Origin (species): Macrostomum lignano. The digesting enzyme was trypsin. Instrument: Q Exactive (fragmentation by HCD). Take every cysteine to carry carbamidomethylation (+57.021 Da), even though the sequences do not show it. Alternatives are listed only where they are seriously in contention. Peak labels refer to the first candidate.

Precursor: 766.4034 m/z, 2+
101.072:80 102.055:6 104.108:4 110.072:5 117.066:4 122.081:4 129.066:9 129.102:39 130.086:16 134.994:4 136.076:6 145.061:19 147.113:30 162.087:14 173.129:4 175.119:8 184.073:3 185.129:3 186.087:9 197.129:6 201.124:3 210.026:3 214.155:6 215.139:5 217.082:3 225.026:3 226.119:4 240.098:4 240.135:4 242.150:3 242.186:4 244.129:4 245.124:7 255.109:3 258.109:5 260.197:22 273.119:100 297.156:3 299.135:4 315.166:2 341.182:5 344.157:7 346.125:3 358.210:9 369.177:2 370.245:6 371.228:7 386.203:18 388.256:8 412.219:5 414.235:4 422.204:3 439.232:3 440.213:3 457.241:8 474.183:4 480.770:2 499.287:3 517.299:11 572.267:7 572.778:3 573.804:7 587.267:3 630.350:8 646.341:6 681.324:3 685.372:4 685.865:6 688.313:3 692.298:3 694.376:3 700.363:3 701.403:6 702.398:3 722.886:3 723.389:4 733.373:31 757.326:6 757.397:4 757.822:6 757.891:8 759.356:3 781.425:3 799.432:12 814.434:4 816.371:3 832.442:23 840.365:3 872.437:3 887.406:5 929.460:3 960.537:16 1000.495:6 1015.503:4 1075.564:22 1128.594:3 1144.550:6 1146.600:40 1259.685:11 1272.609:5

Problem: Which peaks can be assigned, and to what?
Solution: 147.113 (y1), 260.197 (y2), 388.256 (y3), 517.299 (y4), 646.341 (y5), 733.373 (y6), 832.442 (y7), 960.537 (y8), 480.770 (y8++), 1075.564 (y9), 1146.600 (y10), 573.804 (y10++), 1259.685 (y11), 630.350 (y11++), 694.376 (y12++), 722.886 (y13++), 145.061 (b2), 273.119 (b3), 386.203 (b4), 457.241 (b5), 572.267 (b6), 700.363 (b7), 799.432 (b8), 1015.503 (b10), 1144.550 (b11), 572.778 (b11++), 1272.609 (b12), 129.102 (y1-H2O), 130.086 (y1-NH3), 242.186 (y2-H2O), 370.245 (y3-H2O), 371.228 (y3-NH3), 499.287 (y4-H2O), 814.434 (y7-H2O), 1128.594 (y10-H2O), 685.372 (y12-H2O++), 685.865 (y12-NH3++), 255.109 (b3-H2O), 369.177 (b4-NH3), 439.232 (b5-H2O), 440.213 (b5-NH3), 781.425 (b8-H2O), 117.066 (a2), 245.124 (a3), 358.210 (a4), 757.397 (prec-H2O++), 757.891 (prec-NH3++), 185.129 (internal IA), 186.087 (internal GQ), 214.155 (internal QI-CO), 217.082 (internal SE), 240.098 (internal EQ-H2O), 242.150 (internal QI), 244.129 (internal DK), 258.109 (internal EQ), 315.166 (internal ADK), 346.125 (internal SEE), 414.235 (internal ADKV), 474.183 (internal SEEQ), 101.072 (Q immonium), 102.055 (E immonium), 723.389 (y13++ isotope)

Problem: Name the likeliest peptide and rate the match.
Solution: SGQIADKVSEEQLK
Estimated probability: 99%
Also possible: none

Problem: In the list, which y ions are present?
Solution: y1, y2, y3, y4, y5, y6, y7, y8, y9, y10, y11, y12 and y13.

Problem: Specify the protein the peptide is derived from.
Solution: Programmed cell death protein 5 (A0A1I8GH38), residues 76 to 89; it is shared, with other genes numbering 1.

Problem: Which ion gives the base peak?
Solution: The ion observed at m/z 273.119 is b3. It represents the first 3 residues (SGQ), charge 1+.

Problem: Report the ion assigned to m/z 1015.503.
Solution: The ion at m/z 1015.503 is b10, corresponding to the first 10 residues (SGQIADKVSE), charge 1+.